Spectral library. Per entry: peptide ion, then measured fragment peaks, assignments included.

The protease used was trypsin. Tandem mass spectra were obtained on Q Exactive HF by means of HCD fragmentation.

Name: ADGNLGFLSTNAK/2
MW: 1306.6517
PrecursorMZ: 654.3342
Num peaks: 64
120.081 117 F immonium
127.051 36
129.102 93 y1-H2O
130.087 30 y1-NH3
136.076 35
141.066 172
143.118 33 internal LG-CO
147.113 110 y1
159.077 147 a2
171.113 25 internal LG
172.072 143 internal GN
187.071 261 b2
199.181 470
200.139 82 y2-H2O
214.292 92
218.150 126 y2
227.175 151
239.066 32
244.093 94 b3
255.135 25
269.124 31
272.175 32
285.156 62 internal GNL
287.098 168 internal DGN
295.104 92
297.157 28
302.664 139
302.685 42
313.114 130
315.166 71 y3-NH3
316.150 28
325.150 91
332.193 159 y3
340.125 108 b4-H2O
341.109 96 b4-NH3
358.135 195 b4
365.219 34
372.187 27
374.167 34 internal STNA
400.181 25 internal DGNL
408.188 110
426.198 191
433.240 177 y4
443.226 120 a5
454.193 31 b5-NH3
471.219 130 b5
503.246 31 y5-NH3
511.215 65 b6-NH3
520.273 404 y5
523.287 71
630.288 30
633.358 402 y6
638.314 61
658.286 61 b7-NH3
766.374 36
780.425 248 y7
837.447 999 y8
837.537 31
879.457 32
950.531 184 y9
994.482 60
1008.518 66
1063.491 25
1081.516 229
Certainty: near certain, 99%

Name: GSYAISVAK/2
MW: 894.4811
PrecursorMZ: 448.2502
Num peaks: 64
101.071 77
104.053 62
117.066 106 a2
119.049 41
120.081 42
127.087 51
129.103 193 y1-H2O
130.086 122 y1-NH3
136.076 999 Y immonium
142.123 17
143.118 47 internal VA-CO
145.061 82 b2
147.044 15
147.113 172 y1
152.071 21
155.082 132
157.134 54 internal AI-CO
171.113 20 internal VA
173.129 23
175.119 64
185.129 19 internal AI
185.165 23
187.071 19
187.144 633
200.139 17 y2-H2O
201.124 43 y2-NH3
207.113 110 internal YA-CO
215.139 96
218.150 147 y2
223.108 94 internal SY-CO
226.118 15
235.108 99 internal YA
237.124 19
240.134 19 internal SVA-H2O
251.102 20 internal SY
256.130 15
258.145 62 internal SVA
262.140 115
282.181 18
284.125 44
290.114 84 b3-H2O
302.117 50
302.660 23
302.680 32
308.124 39 b3
320.128 42
331.235 58
353.219 38
361.209 60
371.230 18 internal AISV
418.267 145
442.267 19
482.235 88
492.250 21 b5
517.334 232 y5
579.283 48 b6
588.372 239 y6
611.279 78
680.329 180
682.316 18
690.310 15
740.323 55
751.436 85 y7
797.343 296
Certainty: near certain, 99%

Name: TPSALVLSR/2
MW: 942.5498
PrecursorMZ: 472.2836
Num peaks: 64
101.071 100
110.072 54
120.081 876
129.103 153
130.086 106
131.082 70 internal SA-CO
136.076 178
143.118 54
147.113 192
153.102 58
155.082 71
157.097 130 internal PS-CO
157.134 392 internal AL-CO
158.093 29 y1-NH3
159.077 57 internal SA
167.082 49 internal PS-H2O
171.113 495 a2
173.129 87 internal LS-CO
175.119 228 y1
185.092 125 internal PS
185.128 104 internal AL
185.165 67
187.144 30
191.118 59
199.108 354 b2
201.124 71 internal LS
214.513 67
217.097 93
226.119 32
235.109 103
238.119 84 internal PSA-H2O
245.125 57 y2-NH3
254.150 76 internal SAL-H2O
256.130 111 internal PSA
262.151 93 y2
263.103 57
268.130 110 b3-H2O
272.161 32 internal SAL
283.145 69
286.140 31 b3
294.181 54
302.676 123
339.166 74 b4-H2O
341.219 54
347.229 72
357.177 57 b4
369.214 54 internal PSAL
375.235 223 y3
386.167 30
418.267 30
421.758 179 y8²⁺
474.304 461 y4
587.388 454 y5
612.387 118
630.377 55
658.426 372 y6
680.379 68
727.445 66 y7-H2O
745.458 999 y7
745.534 31
755.440 52
759.437 145
795.406 63
842.511 109 y8
Certainty: near certain, 99%

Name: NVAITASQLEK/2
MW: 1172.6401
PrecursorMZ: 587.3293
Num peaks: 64
101.071 86 Q immonium
120.045 18
127.087 105
129.103 142 y1-H2O
130.065 83
130.086 68 y1-NH3
136.076 74
141.103 135
143.082 17
147.113 160 y1
155.081 73
157.134 58
166.050 175
169.097 131
170.060 28
172.108 19
183.077 337
186.124 999 a2
197.092 29 b2-NH3
200.103 606
214.119 583 b2
215.430 56
216.098 23 internal SQ
226.118 28
236.102 18
254.113 30
257.161 19 a3
268.129 22 b3-NH3
271.140 271
276.156 29 y2
285.156 304 b3
295.112 30
299.171 17
302.097 19
302.675 103
310.176 175
363.166 59
388.183 21 internal TASQ
389.239 65 y3
394.179 19
400.219 16 internal ASQL
406.141 18
409.245 75
423.169 30
434.203 73
477.181 17
501.266 18
540.285 58
545.233 28
565.242 28
572.302 27
576.249 19
604.330 94 y5
664.312 22
675.370 88 y6
685.389 22
703.352 105
776.416 250 y7
831.407 28
889.500 160 y8
902.443 69
960.536 315 y9
973.481 156
1084.519 24
Certainty: near certain, 99%

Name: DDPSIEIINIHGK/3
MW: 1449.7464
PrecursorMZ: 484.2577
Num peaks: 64
102.056 24 E immonium
104.053 27
110.072 116 H immonium
120.081 999
129.103 95 y1-H2O
130.086 65 y1-NH3
136.076 238
143.045 57
147.113 111 y1
157.097 126
159.077 76
167.045 55
167.082 199
173.129 227
175.119 58
185.046 26
185.056 811
185.092 294
195.088 68
201.123 93
203.067 355 a2
204.134 162 y2
214.020 99
215.139 117
219.149 746
231.061 228 b2
233.095 95
243.134 116
247.144 183
249.161 47
260.197 105
280.166 121 internal PSI-H2O
283.144 57
292.129 94
298.175 30 internal PSI
302.663 115
302.685 50
330.166 58 internal SIE
341.193 220 y3
349.150 120
425.185 24
427.219 188 internal PSIE
430.304 139
434.239 89
435.271 65
454.277 58 y4
462.234 72
506.308 91
540.304 110 internal PSIEI
541.338 53
558.361 96
568.320 236 y5
579.288 25
607.357 183
681.406 185 y6
692.373 27
706.426 110
721.354 27
721.425 698
794.487 158 y7
868.493 274
923.534 171 y8
1036.620 41 y9
1123.648 84 y10
Certainty: near certain, 99%

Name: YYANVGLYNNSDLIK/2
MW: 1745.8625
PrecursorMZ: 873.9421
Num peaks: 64
110.071 25
120.081 121
129.103 112 y1-H2O
130.086 105 y1-NH3
136.076 999 Y immonium
136.082 31
143.118 30
147.113 124 y1
169.061 22
169.097 22
169.134 23
186.088 203 internal AN
186.124 109 internal NV-CO
187.144 31
201.123 28
214.119 84 internal NV
233.092 29
235.108 31 internal YA
240.099 21
240.134 25
258.109 73
260.197 73 y2
277.154 24 internal LY
285.156 142 internal ANV
286.139 33
299.139 880 a2
302.659 110
302.681 150
304.129 33
325.151 54
327.134 532 b2
349.150 142 internal YAN
353.185 65
373.282 74 y3
381.181 32
398.171 134 b3
403.197 70
420.224 85
431.154 34 internal NNSD
431.193 30
438.235 23
448.220 92 internal YANV
467.193 165
470.248 27
484.219 27 a4
488.308 58 y4
495.186 28 b4-NH3
512.215 115 b4
566.263 153
575.339 58 y5
583.287 62 a5
611.282 92 b5
651.278 30 b6-NH3
689.384 35 y6
803.425 150 y7
877.403 21
966.489 306 y8
973.467 25
1079.571 75 y9
1136.596 567 y10
1230.609 22
1235.658 94 y11
1349.703 81 y12
1420.746 50 y13
Certainty: near certain, 99%